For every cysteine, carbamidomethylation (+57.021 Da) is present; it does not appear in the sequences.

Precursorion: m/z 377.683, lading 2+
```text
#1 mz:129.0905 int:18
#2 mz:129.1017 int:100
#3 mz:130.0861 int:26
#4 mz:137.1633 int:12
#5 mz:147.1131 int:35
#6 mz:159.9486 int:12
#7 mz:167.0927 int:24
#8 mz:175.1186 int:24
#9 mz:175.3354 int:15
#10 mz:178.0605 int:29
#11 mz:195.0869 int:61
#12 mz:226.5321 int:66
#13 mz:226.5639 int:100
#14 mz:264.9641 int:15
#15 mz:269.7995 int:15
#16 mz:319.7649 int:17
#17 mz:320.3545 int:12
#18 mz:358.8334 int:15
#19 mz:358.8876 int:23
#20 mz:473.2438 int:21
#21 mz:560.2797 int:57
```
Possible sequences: {"GHSGSGPR": "90%"}
Mods: none | Elemental formula: C29H47N13O11 | Calculated monoisotopic mass: 753.3518 Da | Matched intensity: 27% | Bond coverage: 3 of 7 | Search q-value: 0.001
What each peak is:
a2 167.0927
y1 175.1186
b2 195.0869
y5 473.2438
y6 560.2797

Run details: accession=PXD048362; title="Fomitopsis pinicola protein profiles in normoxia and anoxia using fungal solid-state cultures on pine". The analysed material came from Fomitopsis pinicola. Proteins run briefly into SDS-PAGE, excised as a single band, trypsin digested; peptides analysed by LC-MS/MS on an Orbitrap (Q-Exactive HF / Exploris 480). Digest: trypsin. Which instrument? Orbitrap Exploris 480.